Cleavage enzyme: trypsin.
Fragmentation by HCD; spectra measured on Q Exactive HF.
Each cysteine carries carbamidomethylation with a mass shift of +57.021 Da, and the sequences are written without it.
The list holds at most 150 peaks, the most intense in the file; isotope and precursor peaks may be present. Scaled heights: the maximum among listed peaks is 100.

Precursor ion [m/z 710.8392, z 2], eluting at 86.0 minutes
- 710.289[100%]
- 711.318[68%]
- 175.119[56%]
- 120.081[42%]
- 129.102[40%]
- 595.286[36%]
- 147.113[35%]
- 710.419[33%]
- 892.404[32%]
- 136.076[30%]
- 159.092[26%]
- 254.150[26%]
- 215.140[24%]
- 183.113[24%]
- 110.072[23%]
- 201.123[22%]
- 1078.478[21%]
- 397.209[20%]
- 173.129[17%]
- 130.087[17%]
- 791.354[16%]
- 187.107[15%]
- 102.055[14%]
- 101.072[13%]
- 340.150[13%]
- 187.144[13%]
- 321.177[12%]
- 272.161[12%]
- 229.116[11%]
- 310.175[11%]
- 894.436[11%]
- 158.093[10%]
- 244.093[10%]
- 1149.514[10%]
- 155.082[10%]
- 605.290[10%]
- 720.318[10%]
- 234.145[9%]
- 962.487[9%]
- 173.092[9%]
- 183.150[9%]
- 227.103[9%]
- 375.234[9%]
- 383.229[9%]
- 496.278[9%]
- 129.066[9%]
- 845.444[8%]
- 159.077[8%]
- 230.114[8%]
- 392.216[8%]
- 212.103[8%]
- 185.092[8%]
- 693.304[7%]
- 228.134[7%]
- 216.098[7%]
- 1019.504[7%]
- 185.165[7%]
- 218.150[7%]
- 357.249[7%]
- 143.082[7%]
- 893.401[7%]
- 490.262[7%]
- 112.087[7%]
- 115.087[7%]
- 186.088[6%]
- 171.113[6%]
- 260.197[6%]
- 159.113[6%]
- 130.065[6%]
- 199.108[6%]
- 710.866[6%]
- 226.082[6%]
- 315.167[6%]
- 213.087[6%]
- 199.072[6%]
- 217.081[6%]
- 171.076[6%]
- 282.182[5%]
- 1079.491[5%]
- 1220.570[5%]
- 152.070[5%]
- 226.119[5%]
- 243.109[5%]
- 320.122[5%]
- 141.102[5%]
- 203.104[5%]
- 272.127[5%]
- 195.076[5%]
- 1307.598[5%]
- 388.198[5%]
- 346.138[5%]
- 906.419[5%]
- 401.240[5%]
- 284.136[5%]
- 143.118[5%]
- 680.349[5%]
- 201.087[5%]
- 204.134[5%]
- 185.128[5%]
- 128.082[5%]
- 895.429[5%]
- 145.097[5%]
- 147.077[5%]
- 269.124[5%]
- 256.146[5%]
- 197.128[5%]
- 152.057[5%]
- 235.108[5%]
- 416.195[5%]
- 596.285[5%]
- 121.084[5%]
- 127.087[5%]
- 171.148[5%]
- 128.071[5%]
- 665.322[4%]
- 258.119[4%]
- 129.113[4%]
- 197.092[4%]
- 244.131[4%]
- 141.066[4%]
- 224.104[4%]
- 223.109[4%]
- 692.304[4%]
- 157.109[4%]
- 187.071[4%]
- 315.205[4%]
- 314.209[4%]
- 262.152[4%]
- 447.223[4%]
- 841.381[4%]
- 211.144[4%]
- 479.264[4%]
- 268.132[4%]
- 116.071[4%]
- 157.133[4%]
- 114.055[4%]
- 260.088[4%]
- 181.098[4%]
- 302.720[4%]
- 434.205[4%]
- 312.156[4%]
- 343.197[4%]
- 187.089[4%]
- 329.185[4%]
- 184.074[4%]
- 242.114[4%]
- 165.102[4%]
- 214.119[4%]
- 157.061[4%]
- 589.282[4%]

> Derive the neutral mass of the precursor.
Computed: 1419.664 Da. Method: (m/z − 1.00728) × 2.

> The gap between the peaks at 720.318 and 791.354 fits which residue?
That is a gap of 71.036, so it matches alanine (A) (residue mass 71.037).

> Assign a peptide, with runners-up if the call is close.
ISAAWTADDDISR
Match confidence: 99%

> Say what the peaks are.
mz,ion
175.119,y1 +R
262.152,y2 +S
375.234,y3 +I
490.262,y4 +D
605.290,y5 +D
720.318,y6 +D
791.354,y7 +A
892.404,y8 +T
1078.478,y9 +W
1149.514,y10 +A
1220.570,y11 +A
1307.598,y12 +S
201.123,b2 +IS
272.161,b3 +A
343.197,b4 +A
157.109,y1-H2O
158.093,y1-NH3
183.113,b2-H2O
254.150,b3-H2O
173.129,a2
315.205,a4
212.103,int. SAA-H2O
230.114,int. SAA
416.195,int. SAAW
112.087,imm(R-NH3)
129.113,imm(R)
159.092,imm(W)
893.401,y8 isotope
1079.491,y9 isotope

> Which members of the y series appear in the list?
y1, y2, y3, y4, y5, y6, y7, y8, y9, y10, y11 and y12.

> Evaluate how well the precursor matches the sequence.
The error is +0.6 ppm relative to the theoretical m/z of 710.8388.